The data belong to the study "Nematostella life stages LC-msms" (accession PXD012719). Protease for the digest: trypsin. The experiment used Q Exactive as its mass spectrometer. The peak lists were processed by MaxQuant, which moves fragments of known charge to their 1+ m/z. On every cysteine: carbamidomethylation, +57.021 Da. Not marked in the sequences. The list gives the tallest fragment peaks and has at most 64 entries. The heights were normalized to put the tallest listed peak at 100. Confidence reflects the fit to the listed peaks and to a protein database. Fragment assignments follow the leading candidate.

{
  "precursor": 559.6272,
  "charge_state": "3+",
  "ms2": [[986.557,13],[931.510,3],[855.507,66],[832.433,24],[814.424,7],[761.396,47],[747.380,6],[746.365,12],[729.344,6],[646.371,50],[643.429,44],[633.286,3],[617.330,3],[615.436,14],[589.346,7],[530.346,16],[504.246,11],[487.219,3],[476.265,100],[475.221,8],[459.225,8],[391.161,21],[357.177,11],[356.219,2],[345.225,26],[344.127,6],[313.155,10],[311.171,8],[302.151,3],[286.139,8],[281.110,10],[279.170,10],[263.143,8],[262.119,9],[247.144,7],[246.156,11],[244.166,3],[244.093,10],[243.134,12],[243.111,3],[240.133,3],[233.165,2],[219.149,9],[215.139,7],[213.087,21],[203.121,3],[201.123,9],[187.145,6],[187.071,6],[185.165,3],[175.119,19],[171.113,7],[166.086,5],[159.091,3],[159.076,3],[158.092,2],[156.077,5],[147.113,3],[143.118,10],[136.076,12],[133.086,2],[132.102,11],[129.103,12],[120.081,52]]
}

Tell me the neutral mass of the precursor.
1675.860 Da, obtained as 3 × (m/z − 1.00728).

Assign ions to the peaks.
imm F at 120.081, internal VA-CO at 143.118, y1-NH3 at 158.092, internal AD-CO at 159.076, internal VA at 171.113, y1 at 175.119, internal AD at 187.071, internal EI-CO at 215.139, internal EI at 243.134, internal NE at 244.093, y2 at 246.156, b2 at 262.119, internal VAD at 286.139, internal GIM at 302.151, y3 at 345.225, internal EIL at 356.219, internal NEI at 357.177, b3 at 391.161, y4 at 476.265, b4-NH3 at 487.219, b4 at 504.246, y5 at 589.346, b5 at 617.330, y6 at 646.371, b6-NH3 at 729.344, b6 at 746.365, y7 at 761.396, y8-H2O at 814.424, y8 at 832.433, y9 at 931.510

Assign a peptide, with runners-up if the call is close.
FNEILEVADGIMVAR
Estimated probability: 0.99